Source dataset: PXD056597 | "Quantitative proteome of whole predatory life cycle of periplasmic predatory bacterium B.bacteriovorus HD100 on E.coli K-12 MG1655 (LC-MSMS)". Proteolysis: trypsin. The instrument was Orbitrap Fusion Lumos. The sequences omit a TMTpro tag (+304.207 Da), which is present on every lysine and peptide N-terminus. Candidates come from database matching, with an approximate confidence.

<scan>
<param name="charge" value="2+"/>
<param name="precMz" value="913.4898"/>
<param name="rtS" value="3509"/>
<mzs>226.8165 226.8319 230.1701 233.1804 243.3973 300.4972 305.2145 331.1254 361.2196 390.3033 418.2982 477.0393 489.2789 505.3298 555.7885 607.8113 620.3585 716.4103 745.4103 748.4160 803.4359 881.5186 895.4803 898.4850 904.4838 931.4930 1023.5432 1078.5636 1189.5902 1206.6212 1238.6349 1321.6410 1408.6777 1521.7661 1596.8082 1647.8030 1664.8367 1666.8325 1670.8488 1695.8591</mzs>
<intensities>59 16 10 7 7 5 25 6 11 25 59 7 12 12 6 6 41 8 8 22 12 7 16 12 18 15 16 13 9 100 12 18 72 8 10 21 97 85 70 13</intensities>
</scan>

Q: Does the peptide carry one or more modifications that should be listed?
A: None to report.

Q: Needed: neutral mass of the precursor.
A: The neutral mass is 1824.965 Da, from (m/z − 1.00728) × 2.

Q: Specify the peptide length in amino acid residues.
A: 13 residues in total.

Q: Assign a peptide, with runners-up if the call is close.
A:
1) ISDQFQSQVQSVR (99%)

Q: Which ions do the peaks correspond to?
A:
361.2196 → y3
489.2789 → y4
716.4103 → y6
803.4359 → y7
931.4930 → y8
1078.5636 → y9
1206.6212 → y10
1321.6410 → y11
1408.6777 → y12
418.2982 → b1
505.3298 → b2
620.3585 → b3
748.4160 → b4
895.4803 → b5
1023.5432 → b6
1238.6349 → b8
1189.5902 → y10-NH3
390.3033 → a1
904.4838 → prec-H2O++
331.1254 → int SDQ
305.2145 → tag ion

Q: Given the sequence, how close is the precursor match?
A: The calculated m/z equals 913.4900; accordingly, the error equals -0.2 ppm.

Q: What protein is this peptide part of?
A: histidine kinase (cheA, Q6MQA1), residues 230 to 242.

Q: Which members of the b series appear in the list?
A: b1, b2, b3, b4, b5, b6 and b8.